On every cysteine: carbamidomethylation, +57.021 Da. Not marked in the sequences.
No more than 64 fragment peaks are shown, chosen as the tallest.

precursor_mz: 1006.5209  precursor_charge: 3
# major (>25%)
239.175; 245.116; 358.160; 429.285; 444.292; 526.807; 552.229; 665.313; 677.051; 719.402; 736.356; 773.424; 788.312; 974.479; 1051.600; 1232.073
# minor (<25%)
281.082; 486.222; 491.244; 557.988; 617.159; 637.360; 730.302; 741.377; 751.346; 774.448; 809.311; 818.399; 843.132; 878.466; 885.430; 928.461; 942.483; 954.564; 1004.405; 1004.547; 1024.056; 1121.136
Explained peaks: 444.292 is y4+, 552.229 is b5+, 665.313 is b6+, 736.356 is b7+, 1004.547 is y20-H2O++, 1051.600 is y10+
Candidate sequences:
#1 (-17.03)-QDPDILAANASSAALMLSDVPWGGPIGVIR, low, 60%

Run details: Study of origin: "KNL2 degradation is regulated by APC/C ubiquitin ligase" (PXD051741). Source species: Arabidopsis thaliana. The sample: extract: IgG bead affinity purification, in-gel tryptic digest. The enzyme used for digestion was trypsin. Instrument: maXis.